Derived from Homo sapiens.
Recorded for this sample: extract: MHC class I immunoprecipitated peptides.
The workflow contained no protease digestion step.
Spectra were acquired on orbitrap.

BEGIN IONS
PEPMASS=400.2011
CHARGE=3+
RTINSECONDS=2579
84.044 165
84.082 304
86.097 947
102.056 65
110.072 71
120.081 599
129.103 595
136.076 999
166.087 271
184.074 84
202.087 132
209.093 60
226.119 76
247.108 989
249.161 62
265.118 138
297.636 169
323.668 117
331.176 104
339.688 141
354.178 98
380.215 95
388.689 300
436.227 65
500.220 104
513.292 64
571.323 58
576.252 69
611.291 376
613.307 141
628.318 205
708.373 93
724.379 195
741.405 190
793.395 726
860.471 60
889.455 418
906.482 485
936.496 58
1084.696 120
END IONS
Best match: EYLDRNNKF - 0.98
Calculated mass: 1197.5778 Da | Mass error: +3.0 ppm | Backbone bonds with an ion: 4 of 8 | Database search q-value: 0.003 | Protein's organism: Homo sapiens | Measured neutral mass: 1197.581 Da | Stretches of unproven order: E1-Y2, R5-K8
Peaks accounted for:
mz,ion
84.044,imm(E-H2O)
84.082,imm(K-NH3)
86.097,imm(L/I)
102.056,a1
120.081,imm(F)
136.076,imm(Y)
166.087,y1
265.118,a2
331.176,y5-NH3++
339.688,y5++
388.689,y6-NH3++
500.220,internal DRNN
513.292,internal RNNK
793.395,y6
889.455,y7-NH3
906.482,y7